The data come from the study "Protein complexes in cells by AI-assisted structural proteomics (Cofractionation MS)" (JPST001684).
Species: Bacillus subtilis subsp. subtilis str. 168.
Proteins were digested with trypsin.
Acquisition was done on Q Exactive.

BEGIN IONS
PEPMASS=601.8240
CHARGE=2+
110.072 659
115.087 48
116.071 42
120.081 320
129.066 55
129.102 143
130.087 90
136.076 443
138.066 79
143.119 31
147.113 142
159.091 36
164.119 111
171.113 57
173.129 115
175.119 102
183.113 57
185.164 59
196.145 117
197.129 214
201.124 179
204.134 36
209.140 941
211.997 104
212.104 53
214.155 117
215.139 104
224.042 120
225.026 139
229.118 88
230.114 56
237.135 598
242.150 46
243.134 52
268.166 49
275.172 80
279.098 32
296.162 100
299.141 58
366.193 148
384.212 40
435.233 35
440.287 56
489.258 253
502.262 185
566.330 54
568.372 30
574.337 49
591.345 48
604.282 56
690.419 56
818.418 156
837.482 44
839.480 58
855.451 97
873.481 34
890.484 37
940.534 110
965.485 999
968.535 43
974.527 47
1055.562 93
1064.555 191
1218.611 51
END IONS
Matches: {"LDTGEIWIAGK": "90%"}
Modified residues: none | Elemental formula: C55H87N13O17 | Monoisotopic mass: 1201.6343 Da | Precursor mass error: -0.7 ppm | Backbone bonds with an ion: 6 of 10 | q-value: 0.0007 | Species: Bacillus subtilis | Measured neutral mass: 1201.633 Da | Order not shown by the fragments: L1-D2, G4-I6, W7-I8
Annotated peaks: y1-H2O (129.102), y1-NH3 (130.087), y1 (147.113), W immonium (159.091), a2 (201.124), y2 (204.134), b2 (229.118), y3 (275.172), y5 (574.337), y8 (873.481), y9 (974.527)